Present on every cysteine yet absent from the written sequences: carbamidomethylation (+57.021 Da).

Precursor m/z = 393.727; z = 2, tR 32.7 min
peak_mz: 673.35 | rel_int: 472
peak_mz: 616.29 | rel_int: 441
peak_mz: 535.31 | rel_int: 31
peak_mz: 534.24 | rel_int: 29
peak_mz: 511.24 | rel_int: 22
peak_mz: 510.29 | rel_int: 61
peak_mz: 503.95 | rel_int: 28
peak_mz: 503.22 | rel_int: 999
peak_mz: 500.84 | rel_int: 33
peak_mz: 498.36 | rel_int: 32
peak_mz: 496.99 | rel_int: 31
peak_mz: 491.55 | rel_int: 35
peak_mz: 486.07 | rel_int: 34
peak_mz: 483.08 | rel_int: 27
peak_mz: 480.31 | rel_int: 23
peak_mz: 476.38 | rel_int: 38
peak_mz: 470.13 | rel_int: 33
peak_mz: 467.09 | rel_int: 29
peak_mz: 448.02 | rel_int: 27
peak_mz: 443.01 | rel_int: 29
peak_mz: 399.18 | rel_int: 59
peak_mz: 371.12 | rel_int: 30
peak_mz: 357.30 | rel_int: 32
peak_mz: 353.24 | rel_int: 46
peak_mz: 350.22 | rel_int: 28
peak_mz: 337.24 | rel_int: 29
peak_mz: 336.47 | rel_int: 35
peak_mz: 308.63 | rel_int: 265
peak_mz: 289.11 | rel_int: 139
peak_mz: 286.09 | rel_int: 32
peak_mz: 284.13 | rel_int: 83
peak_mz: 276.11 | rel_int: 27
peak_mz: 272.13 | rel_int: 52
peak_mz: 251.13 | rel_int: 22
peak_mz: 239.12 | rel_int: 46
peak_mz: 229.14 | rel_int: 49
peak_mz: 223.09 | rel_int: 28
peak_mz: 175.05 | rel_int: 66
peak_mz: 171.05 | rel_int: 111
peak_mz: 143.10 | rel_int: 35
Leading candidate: LGIDVNR (99%)
Elemental formula: C33H59N11O11 | Intensity explained: 76% | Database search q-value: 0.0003 | Observed mass: 785.439 Da | Stretches of unproven order: none
Interpreted peaks: 175.05 (y1), 289.11 (y2), 503.22 (y4), 616.29 (y5), 308.63 (y5++), 673.35 (y6), 171.05 (b2), 284.13 (b3), 399.18 (b4), 498.36 (b5), 272.13 (y2-NH3), 480.31 (b5-H2O), 143.10 (a2)

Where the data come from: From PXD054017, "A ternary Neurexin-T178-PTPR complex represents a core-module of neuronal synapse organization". The study covers Mus musculus and Rattus norvegicus. Conditions of this sample: material: brain membrane fraction; treatment: affinity purification with anti-GBRG2; method: Orbitrap Elite, CID top10. Protease for the digest: trypsin. Low-resolution MS/MS; allow 0.5 m/z on fragment masses.